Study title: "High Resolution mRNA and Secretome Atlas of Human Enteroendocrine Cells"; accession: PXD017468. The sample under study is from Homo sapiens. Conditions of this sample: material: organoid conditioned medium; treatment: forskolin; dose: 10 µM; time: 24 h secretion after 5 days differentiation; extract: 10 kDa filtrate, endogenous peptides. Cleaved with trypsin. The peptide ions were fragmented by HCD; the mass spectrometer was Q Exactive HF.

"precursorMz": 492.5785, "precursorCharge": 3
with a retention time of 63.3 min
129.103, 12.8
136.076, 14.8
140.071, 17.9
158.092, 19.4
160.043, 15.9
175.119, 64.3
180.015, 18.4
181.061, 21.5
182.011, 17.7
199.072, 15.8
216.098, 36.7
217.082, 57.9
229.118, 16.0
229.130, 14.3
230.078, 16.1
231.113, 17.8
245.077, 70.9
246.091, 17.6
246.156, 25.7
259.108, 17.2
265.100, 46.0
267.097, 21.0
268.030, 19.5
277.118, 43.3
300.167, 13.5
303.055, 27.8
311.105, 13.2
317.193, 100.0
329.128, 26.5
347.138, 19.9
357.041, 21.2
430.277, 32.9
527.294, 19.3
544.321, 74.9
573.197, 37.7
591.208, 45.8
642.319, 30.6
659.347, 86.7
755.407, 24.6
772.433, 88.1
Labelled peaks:
| m/z | ion |
|---|---|
| 175.119 | y(1)+ |
| 246.156 | y(2)+ |
| 317.193 | y(3)+ |
| 430.277 | y(4)+ |
| 544.321 | y(5)+ |
| 659.347 | y(6)+ |
| 772.433 | y(7)+ |
| 245.077 | b(2)+ |
| 591.208 | b(5)+ |
| 158.092 | y(1)-NH3+ |
| 229.130 | y(2)-NH3+ |
| 300.167 | y(3)-NH3+ |
| 527.294 | y(5)-NH3+ |
| 642.319 | y(6)-NH3+ |
| 755.407 | y(7)-NH3+ |
| 573.197 | b(5)-H2O+ |
| 217.082 | a(2)+ |
| 216.098 | int NT |
| 229.118 | int LD |
| 230.078 | int DN |
| 246.091 | int MN |
| 329.128 | int MNT-H2O |
| 347.138 | int MNT |
Call: DEMNTILDNLAAR - 0.99
PTMs: none; Share of listed intensity explained: 72%; Cleavages seen: 9 of 12; From protein: Pro-glucagon (GCG, P01275); Species: Homo sapiens; Measured neutral mass: 1474.714 Da